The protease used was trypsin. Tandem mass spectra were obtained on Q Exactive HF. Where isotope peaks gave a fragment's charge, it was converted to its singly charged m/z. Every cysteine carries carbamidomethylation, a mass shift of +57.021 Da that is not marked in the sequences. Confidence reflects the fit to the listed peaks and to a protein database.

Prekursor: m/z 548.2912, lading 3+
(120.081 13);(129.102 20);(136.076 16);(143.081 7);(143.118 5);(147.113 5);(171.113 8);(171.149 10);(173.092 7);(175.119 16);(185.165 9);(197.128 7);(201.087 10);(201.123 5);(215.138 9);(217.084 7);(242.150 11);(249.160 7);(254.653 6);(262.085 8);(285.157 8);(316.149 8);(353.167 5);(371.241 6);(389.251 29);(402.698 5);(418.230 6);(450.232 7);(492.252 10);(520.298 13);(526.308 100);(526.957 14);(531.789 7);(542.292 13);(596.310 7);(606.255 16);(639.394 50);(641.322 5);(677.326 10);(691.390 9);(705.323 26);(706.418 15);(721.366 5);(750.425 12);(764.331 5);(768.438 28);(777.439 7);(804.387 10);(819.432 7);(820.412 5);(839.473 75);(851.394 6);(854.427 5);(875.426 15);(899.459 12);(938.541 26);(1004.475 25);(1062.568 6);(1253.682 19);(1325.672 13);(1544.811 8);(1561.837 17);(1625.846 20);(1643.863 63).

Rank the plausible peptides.
M(ox)NKSEVVAEIHTLR (99%)

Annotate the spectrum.
175.119 y1, 389.251 y3, 526.308 y4, 639.394 y5, 768.438 y6, 839.473 y7, 938.541 y8, 1253.682 y11, 691.390 y12^2, 262.085 b2, 606.255 b5, 705.323 b6, 353.167 b6^2, 804.387 b7, 402.698 b7^2, 875.426 b8, 1004.475 b9, 371.241 y3-18, 254.653 y4-18^2, 750.425 y6-18, 641.322 b6-64, 677.326 a6, 526.957 p-64^3, 542.292 p-18^3, 143.118 VA-28 internal, 171.113 VA internal, 173.092 AE-28 internal, 197.128 TL-18 internal, 201.087 AE internal, 215.138 TL internal, 217.084 SE internal, 316.149 SEV internal